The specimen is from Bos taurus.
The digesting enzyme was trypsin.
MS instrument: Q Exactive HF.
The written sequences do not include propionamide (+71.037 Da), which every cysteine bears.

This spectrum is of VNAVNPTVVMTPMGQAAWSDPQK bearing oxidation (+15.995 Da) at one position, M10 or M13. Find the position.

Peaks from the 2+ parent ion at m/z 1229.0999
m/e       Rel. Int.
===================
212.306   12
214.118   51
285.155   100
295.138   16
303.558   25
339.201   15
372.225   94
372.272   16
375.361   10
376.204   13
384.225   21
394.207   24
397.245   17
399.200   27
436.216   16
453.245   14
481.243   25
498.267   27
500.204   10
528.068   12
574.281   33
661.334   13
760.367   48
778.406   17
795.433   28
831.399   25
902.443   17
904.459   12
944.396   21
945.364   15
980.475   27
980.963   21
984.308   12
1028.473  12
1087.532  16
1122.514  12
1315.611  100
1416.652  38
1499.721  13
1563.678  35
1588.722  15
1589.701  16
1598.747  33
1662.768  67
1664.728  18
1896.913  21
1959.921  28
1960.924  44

M10, not M13, is consistent with y(12) at 1315.611 and y(13) at 1416.652. The modification is on M10: VNAVNPTVVM(+15.99)TPMGQAAWSDPQK.

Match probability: 99%
Assignments:
- b(2), 214.118
- b(3), 285.155
- y(3), 372.225
- b(4), 384.225
- internal PTVV, 397.245
- internal NAVN, 399.200
- b(5)-NH3, 481.243
- b(5), 498.267
- y(5), 574.281
- y(6), 760.367
- b(8)-NH3, 778.406
- b(8), 795.433
- y(7), 831.399
- y(8), 902.443
- y(18)^2+, 980.475
- y(19)-H2O^2+, 1028.473
- y(10), 1087.532
- y(12), 1315.611
- y(13), 1416.652
- y(14), 1563.678
- y(15), 1662.768
- y(18), 1959.921
- y(18) M+1, 1960.924